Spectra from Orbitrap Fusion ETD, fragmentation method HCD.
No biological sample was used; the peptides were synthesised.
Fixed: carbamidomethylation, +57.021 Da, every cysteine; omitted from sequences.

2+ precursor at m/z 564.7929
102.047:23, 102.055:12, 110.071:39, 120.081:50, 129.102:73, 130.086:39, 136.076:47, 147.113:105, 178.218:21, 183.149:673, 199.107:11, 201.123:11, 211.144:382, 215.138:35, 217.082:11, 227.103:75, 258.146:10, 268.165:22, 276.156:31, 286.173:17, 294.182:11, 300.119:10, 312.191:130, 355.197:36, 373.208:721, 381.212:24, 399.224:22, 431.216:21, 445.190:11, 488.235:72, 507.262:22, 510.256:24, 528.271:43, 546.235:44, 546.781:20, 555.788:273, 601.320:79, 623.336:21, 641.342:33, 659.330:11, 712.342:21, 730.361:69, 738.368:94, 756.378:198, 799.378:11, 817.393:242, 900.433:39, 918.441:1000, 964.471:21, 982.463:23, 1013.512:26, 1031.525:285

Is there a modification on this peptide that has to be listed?
No, none to report.

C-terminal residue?
The residue is lysine (K).

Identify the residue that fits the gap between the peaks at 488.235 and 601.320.
Peak-to-peak difference 113.085; matches leucine or isoleucine (L/I), residue mass 113.084.

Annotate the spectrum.
ion	m/z
y1+	147.11
y2+	276.16
y3+	373.21
y4+	488.24
y5+	601.32
y6+	730.36
y7+	817.39
y8+	918.44
y9+	1031.53
b2+	211.14
b3+	312.19
b4+	399.22
b5+	528.27
b7+	756.38
y1-H2O+	129.10
y1-NH3+	130.09
y2-H2O+	258.15
y3-H2O+	355.20
y7-H2O+	799.38
y8-H2O+	900.43
y9-H2O+	1013.51
y9-H2O++	507.26
b3-H2O+	294.18
b4-H2O+	381.21
b5-H2O+	510.26
b6-H2O+	623.34
b7-H2O+	738.37
a2+	183.15
prec-H2O++	555.79
internal PE-CO	199.11
internal LT	215.14
internal SE	217.08
internal PE	227.10
internal LTSE	431.22
internal SELD	445.19
imm(E)	102.06

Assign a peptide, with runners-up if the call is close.
1) PLTSELDPEK, probability 99%

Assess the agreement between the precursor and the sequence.
+0.2 ppm, based on a calculated m/z of 564.7928.

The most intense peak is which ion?
m/z 918.441 is y8+: the last 8 residues (TSELDPEK), charge 1+.

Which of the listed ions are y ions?
y1, y2, y3, y4, y5, y6, y7, y8 and y9.

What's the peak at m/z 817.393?
The ion y7+ gives the peak at m/z 817.393; it corresponds to the last 7 residues (SELDPEK), charge 1+.